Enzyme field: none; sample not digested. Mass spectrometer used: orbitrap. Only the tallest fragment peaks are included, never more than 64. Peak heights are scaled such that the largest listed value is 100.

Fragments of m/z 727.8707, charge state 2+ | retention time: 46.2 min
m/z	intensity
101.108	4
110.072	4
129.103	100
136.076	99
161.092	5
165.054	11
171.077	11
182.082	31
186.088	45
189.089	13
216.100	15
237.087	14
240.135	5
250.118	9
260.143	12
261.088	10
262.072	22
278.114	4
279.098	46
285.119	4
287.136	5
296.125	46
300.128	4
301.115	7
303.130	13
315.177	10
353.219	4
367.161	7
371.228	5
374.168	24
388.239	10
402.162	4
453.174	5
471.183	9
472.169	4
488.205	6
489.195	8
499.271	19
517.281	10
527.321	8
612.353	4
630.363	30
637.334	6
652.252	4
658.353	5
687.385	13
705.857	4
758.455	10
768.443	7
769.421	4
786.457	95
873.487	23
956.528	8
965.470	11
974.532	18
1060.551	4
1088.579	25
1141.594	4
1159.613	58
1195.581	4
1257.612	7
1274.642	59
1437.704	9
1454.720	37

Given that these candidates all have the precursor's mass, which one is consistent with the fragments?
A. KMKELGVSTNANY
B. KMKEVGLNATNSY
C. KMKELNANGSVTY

The answer is KMKELGVSTNANY, option A.

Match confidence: 99%
Peak assignments: 101.11 = a1, 136.08 = immonium Y, 161.09 = internal ST-CO, 171.08 = internal ST-H2O, 182.08 = y1, 186.09 = internal NA, 189.09 = internal ST, 216.10 = internal TN, 260.14 = b2, 278.11 = y2-H2O, 279.10 = y2-NH3, 285.12 = internal STN-H2O, 287.14 = internal TNA, 296.13 = y2, 300.13 = internal NAN, 303.13 = internal STN, 353.22 = internal KEL-H2O, 367.16 = y3, 371.23 = internal KEL, 374.17 = internal STNA, 388.24 = b3, 499.27 = b4-H2O, 517.28 = b4, 612.35 = b5-H2O, 630.36 = b5, 637.33 = b12 2+, 652.25 = y6-NH3, 687.39 = b6, 758.46 = a7, 768.44 = b7-H2O, 769.42 = b7-NH3, 786.46 = b7, 873.49 = b8, 956.53 = b9-H2O, 974.53 = b9, 1088.58 = b10, 1141.59 = b11-H2O, 1159.61 = b11, 1195.58 = y11